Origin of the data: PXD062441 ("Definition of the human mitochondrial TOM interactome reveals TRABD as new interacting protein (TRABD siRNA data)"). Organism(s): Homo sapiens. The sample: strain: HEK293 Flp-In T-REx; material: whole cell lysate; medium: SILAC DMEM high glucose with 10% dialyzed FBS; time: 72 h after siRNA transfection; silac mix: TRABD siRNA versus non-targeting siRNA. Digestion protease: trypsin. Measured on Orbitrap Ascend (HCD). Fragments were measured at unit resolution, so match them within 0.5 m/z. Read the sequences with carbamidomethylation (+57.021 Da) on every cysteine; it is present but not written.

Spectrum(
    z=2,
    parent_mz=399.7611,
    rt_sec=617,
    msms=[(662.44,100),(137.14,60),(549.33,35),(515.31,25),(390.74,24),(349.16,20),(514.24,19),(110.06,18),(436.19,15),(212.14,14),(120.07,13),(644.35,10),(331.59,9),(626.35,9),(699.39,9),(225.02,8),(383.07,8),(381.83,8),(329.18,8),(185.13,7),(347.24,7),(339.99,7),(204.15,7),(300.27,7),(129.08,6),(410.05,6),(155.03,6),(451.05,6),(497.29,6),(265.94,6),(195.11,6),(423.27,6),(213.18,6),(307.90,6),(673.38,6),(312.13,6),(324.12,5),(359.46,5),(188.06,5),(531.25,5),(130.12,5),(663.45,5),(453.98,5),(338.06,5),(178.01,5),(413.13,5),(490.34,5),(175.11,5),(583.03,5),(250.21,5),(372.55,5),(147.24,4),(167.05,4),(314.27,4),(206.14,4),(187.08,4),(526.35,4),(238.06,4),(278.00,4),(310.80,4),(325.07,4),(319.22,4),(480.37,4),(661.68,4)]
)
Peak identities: y1 +K[Label:13C(6)15N(2)] 155.03; y2 +G 212.14; y3 +H 349.16; y4 +S 436.19; y5 +L 549.33; y6 +L 662.44; y6++ 331.59; b2 +K[Label:13C(6)15N(2)]L 250.21; b6 644.35; y1-H2O 137.14; y2-NH3 195.11; y5-H2O 531.25; b6-H2O 626.35; prec-H2O++ 390.74; H immonium 110.06; y6 13C 663.45
Proposed peptide: K[Label:13C(6)15N(2)]LLSHGK[Label:13C(6)15N(2)] (firm, 99%)
Molecular formula: C23[13C]12H63N7[15N]4O9 | Calculated monoisotopic mass: 797.5094 Da | Protein match: Large ribosomal subunit protein eL6 (RPL6, Q02878) | Position in protein: 124-130 | Precursor neutral mass: 797.508 Da | Residues the ladder does not order: none